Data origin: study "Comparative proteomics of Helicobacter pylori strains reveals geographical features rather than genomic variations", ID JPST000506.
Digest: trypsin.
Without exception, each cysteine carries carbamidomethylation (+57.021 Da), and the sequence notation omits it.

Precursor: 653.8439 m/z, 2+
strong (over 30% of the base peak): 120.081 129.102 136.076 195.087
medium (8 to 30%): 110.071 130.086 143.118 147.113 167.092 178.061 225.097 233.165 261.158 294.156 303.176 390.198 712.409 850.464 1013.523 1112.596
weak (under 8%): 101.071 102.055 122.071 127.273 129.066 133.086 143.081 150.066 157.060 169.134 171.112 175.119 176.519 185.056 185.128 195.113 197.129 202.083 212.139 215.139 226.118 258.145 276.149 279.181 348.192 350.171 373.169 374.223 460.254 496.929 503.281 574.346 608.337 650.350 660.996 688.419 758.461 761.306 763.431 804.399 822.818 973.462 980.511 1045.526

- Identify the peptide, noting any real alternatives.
  GHVYSLFINEK
Confidence in the match: very high, 99%

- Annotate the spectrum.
  E immonium at 102.055, H immonium at 110.071, F immonium at 120.081, y1-H2O at 129.102, y1-NH3 at 130.086, Y immonium at 136.076, y1 at 147.113, a2 at 167.092, b2 at 195.087, internal LF-CO at 233.165, y2-H2O at 258.145, internal LF at 261.158, b3 at 294.156, internal SLF at 348.192, internal VYS at 350.171, y3-NH3 at 373.169, y3 at 390.198, y4 at 503.281, y5 at 650.350, y6 at 763.431, b7 at 804.399, y7 at 850.464, y8 at 1013.523, y9 at 1112.596

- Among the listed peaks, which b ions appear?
  b2, b3 and b7.

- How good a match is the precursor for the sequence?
  Computed m/z 653.8431, giving +1.2 ppm error.

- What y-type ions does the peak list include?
  y1, y3, y4, y5, y6, y7, y8 and y9.

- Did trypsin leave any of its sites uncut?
  The peptide contains none.